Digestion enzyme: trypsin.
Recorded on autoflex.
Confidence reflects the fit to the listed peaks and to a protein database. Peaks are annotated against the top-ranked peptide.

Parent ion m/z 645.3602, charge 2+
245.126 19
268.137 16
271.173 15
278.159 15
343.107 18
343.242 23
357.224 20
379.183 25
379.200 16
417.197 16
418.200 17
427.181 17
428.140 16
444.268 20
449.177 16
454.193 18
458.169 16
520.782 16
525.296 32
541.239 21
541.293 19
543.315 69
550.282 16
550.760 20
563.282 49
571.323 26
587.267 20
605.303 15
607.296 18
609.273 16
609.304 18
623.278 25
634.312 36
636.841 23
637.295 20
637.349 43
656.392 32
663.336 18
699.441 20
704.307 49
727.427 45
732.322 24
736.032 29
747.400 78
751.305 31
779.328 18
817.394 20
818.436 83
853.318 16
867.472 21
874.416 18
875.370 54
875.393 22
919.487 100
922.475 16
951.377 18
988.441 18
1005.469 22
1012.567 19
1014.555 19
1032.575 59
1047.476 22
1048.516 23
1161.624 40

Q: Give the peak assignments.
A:
y3 379.200
b5-H2O 525.296
b5 543.315
y5 563.282
y6 634.312
precursor-NH3++ 636.841
b6 656.392
b7 727.427
y7 747.400
y8 818.436
y9 919.487
b10 1012.567
y10-H2O 1014.555
y10 1032.575
y11 1161.624

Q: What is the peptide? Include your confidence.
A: KEITALAPSTMK
Posterior probability: 99%

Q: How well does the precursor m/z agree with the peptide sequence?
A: theoretical_mz=645.3603; error=-0.2 ppm.

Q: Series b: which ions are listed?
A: b5, b6, b7 and b10.